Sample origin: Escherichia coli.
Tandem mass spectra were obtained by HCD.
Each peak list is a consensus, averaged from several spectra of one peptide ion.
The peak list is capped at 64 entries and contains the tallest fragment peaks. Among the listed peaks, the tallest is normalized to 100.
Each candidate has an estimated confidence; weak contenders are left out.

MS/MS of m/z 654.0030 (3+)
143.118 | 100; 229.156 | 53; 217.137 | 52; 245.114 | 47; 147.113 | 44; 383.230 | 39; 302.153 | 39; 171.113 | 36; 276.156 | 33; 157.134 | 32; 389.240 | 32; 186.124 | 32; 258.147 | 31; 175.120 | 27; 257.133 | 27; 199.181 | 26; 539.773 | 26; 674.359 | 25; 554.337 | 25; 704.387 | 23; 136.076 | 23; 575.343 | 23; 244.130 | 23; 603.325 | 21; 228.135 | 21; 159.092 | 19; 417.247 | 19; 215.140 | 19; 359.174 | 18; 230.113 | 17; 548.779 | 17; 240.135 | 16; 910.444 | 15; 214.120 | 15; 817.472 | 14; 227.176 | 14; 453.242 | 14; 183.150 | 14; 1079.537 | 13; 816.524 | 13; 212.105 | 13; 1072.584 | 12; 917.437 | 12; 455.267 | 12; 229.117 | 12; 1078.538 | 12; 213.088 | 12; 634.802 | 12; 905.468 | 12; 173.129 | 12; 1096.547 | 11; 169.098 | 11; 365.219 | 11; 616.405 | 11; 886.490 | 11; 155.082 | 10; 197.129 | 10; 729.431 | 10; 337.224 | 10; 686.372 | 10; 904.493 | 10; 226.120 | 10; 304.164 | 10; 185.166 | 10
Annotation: 147.11 y1, 276.16 y2, 389.24 y3, 575.34 y5, 704.39 y6, 817.47 y7, 904.49 y8, 1072.58 y10, 171.11 b2, 302.15 b3, 258.15 y2-H2O, 686.37 y6-H2O, 886.49 y8-H2O, 143.12 a2, 359.17 int. MLN
Call: GLMLNVTD[+43.9898]PASIESVLEK, 99%
Modified residues: carboxylation on D8
Molecular formula: C84H142N20O31S
Calculated mass: 1958.9871 Da
Bond coverage: 10 of 17
From protein: 3-oxoacyl-[acyl-carrier-protein] reductase FabG (fabG, P0AEK2)
Position in protein: 55-72
Residues whose order the peaks leave open: G1-L2, L4-D8, P9-A10, S14-V15